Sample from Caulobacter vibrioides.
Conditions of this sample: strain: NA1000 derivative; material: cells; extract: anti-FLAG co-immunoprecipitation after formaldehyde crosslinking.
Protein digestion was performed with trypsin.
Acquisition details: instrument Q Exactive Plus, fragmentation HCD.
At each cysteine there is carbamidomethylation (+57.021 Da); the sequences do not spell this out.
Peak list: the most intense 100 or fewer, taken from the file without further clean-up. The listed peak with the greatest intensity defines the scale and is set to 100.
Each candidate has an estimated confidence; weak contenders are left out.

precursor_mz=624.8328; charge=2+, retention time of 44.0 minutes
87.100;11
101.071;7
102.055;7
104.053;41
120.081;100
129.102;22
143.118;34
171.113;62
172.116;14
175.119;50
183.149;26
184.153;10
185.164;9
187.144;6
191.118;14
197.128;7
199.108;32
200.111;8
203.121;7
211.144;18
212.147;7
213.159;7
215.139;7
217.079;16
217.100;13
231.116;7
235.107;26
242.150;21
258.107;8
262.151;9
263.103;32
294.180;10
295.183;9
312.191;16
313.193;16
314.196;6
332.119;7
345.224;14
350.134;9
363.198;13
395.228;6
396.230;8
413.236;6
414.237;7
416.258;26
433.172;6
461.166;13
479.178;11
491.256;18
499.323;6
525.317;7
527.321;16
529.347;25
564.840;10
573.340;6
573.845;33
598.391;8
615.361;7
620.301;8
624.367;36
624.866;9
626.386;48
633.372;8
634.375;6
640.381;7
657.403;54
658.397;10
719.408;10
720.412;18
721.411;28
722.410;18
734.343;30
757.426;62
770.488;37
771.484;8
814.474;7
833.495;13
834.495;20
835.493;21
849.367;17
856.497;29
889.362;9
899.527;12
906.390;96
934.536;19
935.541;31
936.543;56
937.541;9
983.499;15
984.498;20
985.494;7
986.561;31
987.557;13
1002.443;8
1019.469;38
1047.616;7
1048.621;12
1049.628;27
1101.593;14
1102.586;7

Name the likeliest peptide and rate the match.
1. FDSEIQIAGLR | almost certain, 99%

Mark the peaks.
101.071 is Imm-Q, 102.055 is Imm-E, 120.081 is Imm-F, 175.119 is y1, 235.107 is a2, 242.150 is internal IAG, 263.103 is b2, 345.224 is y3, 350.134 is b3, 416.258 is y4, 461.166 is b4-H2O, 479.178 is b4, 529.347 is y5, 640.381 is y6-NH3, 657.403 is y6, 770.488 is y7, 771.484 is y7 iso1, 899.527 is y8, 986.561 is y9, 987.557 is y9 iso1, 1101.593 is y10

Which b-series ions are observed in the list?
b2, b3 and b4.

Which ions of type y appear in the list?
y1, y3, y4, y5, y6, y7, y8, y9 and y10.

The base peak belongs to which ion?
m/z 120.081 corresponds to Imm-F, i.e. the immonium ion of phenylalanine.